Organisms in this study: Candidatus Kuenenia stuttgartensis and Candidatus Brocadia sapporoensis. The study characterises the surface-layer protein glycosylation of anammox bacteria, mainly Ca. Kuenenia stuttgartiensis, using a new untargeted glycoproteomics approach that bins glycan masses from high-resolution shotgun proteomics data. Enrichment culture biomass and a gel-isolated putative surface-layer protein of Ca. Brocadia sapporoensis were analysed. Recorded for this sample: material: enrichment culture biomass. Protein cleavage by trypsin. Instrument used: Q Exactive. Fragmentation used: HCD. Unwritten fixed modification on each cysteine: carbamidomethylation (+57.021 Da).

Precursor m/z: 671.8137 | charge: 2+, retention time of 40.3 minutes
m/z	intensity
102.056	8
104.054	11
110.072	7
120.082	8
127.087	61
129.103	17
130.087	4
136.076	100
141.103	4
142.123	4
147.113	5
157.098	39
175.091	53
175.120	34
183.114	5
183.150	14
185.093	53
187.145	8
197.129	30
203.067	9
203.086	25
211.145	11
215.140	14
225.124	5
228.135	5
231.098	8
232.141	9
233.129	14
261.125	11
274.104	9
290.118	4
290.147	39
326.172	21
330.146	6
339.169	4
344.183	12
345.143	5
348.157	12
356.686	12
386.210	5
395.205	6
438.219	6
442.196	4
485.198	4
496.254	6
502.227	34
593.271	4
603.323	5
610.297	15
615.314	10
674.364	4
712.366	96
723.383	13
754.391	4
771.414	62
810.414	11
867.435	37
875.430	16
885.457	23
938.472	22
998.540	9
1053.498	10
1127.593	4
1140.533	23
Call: AMSDAGSLNTYGR (90%)
Protein match: peptidoglycan lytic exotransglycosylase (MltA, Q1Q7F3); Location: 362-374; Species: Kuenenia stuttgartiensis; Order not fixed by the main ion series: A1-M2
Annotation: 104.054 (imm M); 136.076 (imm Y); 175.091 (a2); 175.120 (y1); 203.086 (b2); 232.141 (y2); 274.104 (SDA internal); 290.118 (b3); 395.205 (y3); 496.254 (y4); 593.271 (y5-17); 610.297 (y5); 723.383 (y6); 810.414 (y7); 867.435 (y8); 938.472 (y9); 1053.498 (y10); 1140.533 (y11)
Likely co-fragmented peptide: LTELNPANTNVR, charge 2, m/z 671.36; its peaks: 215.140 (b2); 344.183 (b3); 603.323 (y5); 674.364 (y6); 771.414 (y7); 885.457 (y8); 998.540 (y9); 1127.593 (y10)